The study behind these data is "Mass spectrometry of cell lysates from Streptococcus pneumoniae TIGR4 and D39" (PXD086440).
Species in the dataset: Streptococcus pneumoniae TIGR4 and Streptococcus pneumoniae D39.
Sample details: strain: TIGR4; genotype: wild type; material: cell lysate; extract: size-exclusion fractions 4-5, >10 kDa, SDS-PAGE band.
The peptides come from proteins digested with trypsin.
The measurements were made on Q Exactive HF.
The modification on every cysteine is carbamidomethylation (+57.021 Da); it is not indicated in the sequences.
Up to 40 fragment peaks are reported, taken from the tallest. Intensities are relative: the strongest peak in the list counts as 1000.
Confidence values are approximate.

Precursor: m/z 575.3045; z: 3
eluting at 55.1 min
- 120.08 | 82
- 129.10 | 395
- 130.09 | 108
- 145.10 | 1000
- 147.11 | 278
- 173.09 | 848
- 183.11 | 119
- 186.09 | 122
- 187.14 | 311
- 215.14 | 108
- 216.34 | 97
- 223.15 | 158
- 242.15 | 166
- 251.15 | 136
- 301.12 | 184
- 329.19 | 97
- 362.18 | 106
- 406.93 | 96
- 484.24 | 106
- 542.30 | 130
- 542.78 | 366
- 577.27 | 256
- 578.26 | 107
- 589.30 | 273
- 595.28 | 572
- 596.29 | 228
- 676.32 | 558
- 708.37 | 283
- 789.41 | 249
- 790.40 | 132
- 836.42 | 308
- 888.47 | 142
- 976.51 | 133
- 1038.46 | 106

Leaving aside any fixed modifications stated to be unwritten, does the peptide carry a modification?
No, there is none to report.

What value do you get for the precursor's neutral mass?
A neutral mass of 1722.892 Da follows from (m/z − 1.00728) × 3.

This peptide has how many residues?
Residue count: 16.

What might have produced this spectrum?
HIESQIQVLSGGEQAK (99%)

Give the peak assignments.
b(5): 595.28
y(7): 676.32
y(1)-H2O: 129.10
b(7): 836.42
b(6): 708.37
y(1): 147.11
y(6): 589.30
b(5)-H2O: 577.27
y(8): 789.41
internal QI: 242.15
y(9): 888.47
b(2): 251.15
y(1)-NH3: 130.09
b(5)-NH3: 578.26
b(3)-H2O: 362.18
y(3)-NH3: 329.19

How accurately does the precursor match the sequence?
The m/z calculates to 575.3040, so the error is +0.9 ppm.

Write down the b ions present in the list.
b2, b5, b6 and b7.

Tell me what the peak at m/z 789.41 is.
Identity of m/z 789.41: y(8) - the last 8 residues (LSGGEQAK), charge 1+.